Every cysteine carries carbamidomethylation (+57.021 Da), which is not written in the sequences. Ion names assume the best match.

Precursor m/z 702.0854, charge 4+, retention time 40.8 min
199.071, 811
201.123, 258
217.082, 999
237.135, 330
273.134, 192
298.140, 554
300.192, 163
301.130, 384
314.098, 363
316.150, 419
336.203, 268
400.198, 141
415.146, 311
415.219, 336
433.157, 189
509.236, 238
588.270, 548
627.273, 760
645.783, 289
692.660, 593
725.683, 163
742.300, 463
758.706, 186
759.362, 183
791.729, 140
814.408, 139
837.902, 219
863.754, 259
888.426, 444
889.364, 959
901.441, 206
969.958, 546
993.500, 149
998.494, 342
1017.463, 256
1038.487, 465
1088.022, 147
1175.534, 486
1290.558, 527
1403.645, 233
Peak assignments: {"199.071": "b2-H2O", "201.123": "int. TV", "217.082": "b2", "237.135": "int. VH", "273.134": "int. HY-CO", "298.140": "int. DTV-H2O", "300.192": "int. TVV", "301.130": "int. HY", "314.098": "b3-H2O", "316.150": "int. DTV", "336.203": "int. VVH", "400.198": "int. VHY", "415.146": "b4-H2O", "415.219": "int. DTVV", "433.157": "b4", "509.236": "y8²⁺", "588.270": "y10²⁺", "627.273": "y5", "645.783": "y11²⁺", "692.660": "y18³⁺", "725.683": "y19³⁺", "742.300": "y6", "758.706": "y20³⁺", "791.729": "y21³⁺", "837.902": "y15²⁺", "863.754": "y23³⁺", "888.426": "y16²⁺", "889.364": "y7", "969.958": "y17²⁺", "1017.463": "y8", "1038.487": "y18²⁺", "1088.022": "y19²⁺", "1175.534": "y10", "1290.558": "y11", "1403.645": "y12"}
Sequence: DTDTVVVHYTGTLIDGTKFDSSYDR
Est. probability: 0.99
Molecular formula: C122H185N31O45
Monoisotopic mass: 2804.3141 Da
Cleavages seen: 15 of 24
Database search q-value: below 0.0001
Taxon: Aliivibrio salmonicida
Observed mass: 2804.312 Da

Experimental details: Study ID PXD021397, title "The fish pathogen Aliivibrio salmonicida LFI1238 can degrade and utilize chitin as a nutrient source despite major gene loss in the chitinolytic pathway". Species: Aliivibrio salmonicida LFI1238. The sample: strain: LFI1238; medium: minimal medium with 1% beta-chitin as sole carbon source; time: mid-exponential phase. Peptides were produced with trypsin as the protease. Instrument: Q Exactive (fragmentation by HCD).